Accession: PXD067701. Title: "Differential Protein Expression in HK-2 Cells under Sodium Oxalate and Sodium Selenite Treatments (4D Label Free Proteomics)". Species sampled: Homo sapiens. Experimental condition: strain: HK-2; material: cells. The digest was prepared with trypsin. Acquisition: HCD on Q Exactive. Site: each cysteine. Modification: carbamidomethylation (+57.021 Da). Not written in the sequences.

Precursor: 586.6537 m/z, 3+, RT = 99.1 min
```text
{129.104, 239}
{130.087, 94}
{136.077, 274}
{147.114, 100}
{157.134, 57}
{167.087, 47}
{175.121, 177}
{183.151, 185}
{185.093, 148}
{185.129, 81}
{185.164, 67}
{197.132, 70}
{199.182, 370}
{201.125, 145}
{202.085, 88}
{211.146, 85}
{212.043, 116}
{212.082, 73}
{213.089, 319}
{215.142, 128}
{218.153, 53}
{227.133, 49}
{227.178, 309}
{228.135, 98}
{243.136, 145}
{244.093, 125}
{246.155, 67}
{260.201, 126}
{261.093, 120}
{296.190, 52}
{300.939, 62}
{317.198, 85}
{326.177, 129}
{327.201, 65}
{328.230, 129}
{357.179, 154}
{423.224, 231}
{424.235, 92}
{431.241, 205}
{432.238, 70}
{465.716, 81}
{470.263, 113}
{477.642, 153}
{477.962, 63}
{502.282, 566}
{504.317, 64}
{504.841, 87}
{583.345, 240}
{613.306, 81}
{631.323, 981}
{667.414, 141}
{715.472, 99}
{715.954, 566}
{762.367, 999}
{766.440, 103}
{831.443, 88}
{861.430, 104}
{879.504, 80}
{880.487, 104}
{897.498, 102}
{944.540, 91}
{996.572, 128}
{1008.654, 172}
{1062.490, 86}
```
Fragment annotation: 175.121 (y1+ +R), 246.155 (y2+ +A), 317.198 (y3+ +A), 431.241 (y4+ +N), 502.282 (y5+ +A), 631.323 (y6+ +E), 762.367 (y7+ +M), 861.430 (y8+ +V), 1062.490 (y10+ +SN), 227.178 (b2+ +LI), 583.345 (b5+ +INE), 897.498 (b8+ +LSN), 996.572 (b9+ +V), 613.306 (y6-H2O+), 766.440 (b7-NH3+), 879.504 (b8-H2O+), 880.487 (b8-NH3+), 199.182 (a2+), 201.125 (int. LS), 202.085 (int. SN), 215.142 (int. EL-CO), 228.135 (int. IN), 243.136 (int. EL), 244.093 (int. NE), 261.093 (int. ME), 357.179 (int. INE), 470.263 (int. IINE)
Plausible peptides:
  LIINELSNVMEANAAR [99%]
Mods: none; Molecular formula: C74H128N22O25S; Calculated mass: 1756.9142 Da; Error: +14.3 ppm; Share of listed intensity explained: 56%; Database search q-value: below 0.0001; Protein: Importin-9 (IPO9, Q96P70); Position in protein: 920-935; Organism: Homo sapiens; Neutral mass: 1756.939 Da; Residues the ladder does not order: I3-E5, S7-N8